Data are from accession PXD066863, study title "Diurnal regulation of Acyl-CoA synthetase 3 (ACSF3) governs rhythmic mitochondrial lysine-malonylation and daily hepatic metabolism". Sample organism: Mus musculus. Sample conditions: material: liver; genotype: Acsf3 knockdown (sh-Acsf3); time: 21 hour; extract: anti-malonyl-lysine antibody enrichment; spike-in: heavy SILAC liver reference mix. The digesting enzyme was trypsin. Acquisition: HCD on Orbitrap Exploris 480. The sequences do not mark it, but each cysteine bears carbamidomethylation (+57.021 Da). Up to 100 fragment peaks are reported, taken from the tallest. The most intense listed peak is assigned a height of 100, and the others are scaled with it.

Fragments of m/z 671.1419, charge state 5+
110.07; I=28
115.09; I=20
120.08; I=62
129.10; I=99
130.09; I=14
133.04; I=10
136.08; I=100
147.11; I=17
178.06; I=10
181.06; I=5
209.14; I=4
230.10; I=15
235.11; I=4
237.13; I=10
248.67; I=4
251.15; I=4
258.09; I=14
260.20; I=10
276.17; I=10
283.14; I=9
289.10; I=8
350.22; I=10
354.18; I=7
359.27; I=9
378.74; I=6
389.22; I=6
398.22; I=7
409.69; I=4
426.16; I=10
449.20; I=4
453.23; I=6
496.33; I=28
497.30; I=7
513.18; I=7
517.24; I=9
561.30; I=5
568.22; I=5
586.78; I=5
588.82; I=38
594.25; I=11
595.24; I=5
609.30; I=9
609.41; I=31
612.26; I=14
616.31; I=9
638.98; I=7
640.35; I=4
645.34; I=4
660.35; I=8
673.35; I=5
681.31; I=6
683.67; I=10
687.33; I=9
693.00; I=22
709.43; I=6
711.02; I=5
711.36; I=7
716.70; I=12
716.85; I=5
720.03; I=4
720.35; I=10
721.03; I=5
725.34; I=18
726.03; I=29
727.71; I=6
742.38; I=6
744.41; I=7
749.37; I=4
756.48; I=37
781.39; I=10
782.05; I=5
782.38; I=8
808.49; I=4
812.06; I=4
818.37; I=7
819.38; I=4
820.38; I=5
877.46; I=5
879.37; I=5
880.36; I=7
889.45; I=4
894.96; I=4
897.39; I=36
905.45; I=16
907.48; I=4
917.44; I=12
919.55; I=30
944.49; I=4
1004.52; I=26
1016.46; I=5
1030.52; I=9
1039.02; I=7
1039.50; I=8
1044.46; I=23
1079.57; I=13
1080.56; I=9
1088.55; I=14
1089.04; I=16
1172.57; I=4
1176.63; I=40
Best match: CQHSVLGDFKPYKPGQAYVPCYFIHVLK
Chance of being right: 99%
Precursor error: -0.0 ppm; Backbone bonds with an ion: 19 of 27; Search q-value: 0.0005; From protein: Glycine N-methyltransferase (Gnmt, Q9QXF8); Organism: Mus musculus; Neutral mass: 3350.673 Da; Order not shown by the fragments: C1-Q2, G7-D8, P11-Y12, K13-Y18
Identified fragments: 110.07: imm H, 120.08: imm F, 129.10: y1-H2O, 130.09: y1-NH3, 133.04: a1, 136.08: imm Y, 147.11: y1, 209.14: internal-HV-CO, 230.10: internal-PC-CO, 235.11: internal-AY, 237.13: internal-HV, 248.67: y4++, 251.15: internal-IH, 258.09: internal-PC, 260.20: y2, 276.17: internal-FK, 283.14: internal-PGQ, 289.10: b2, 350.22: internal-IHV, 354.18: internal-PGQA, 359.27: y3, 378.74: y6++, 389.22: internal-KPY, 398.22: internal-FIH, 426.16: b3, 449.20: b8++, 496.33: y4, 513.18: b4, 517.24: internal-PGQAY, 568.22: internal-PCYF, 586.78: b10++, 588.82: y9++, 594.25: b5-H2O, 595.24: b5-NH3, 609.41: y5, 612.26: b5, 616.31: internal-PGQAYV, 693.00: b18+++, 716.85: b12++, 725.34: b6, 726.03: b19+++, 756.48: y6, 818.37: internal-PCYFIH, 880.36: b8-NH3, 897.39: b8, 919.55: y7, 1016.46: a9, 1039.02: b18++, 1044.46: b9, 1079.57: y8, 1088.55: b19++, 1176.63: y9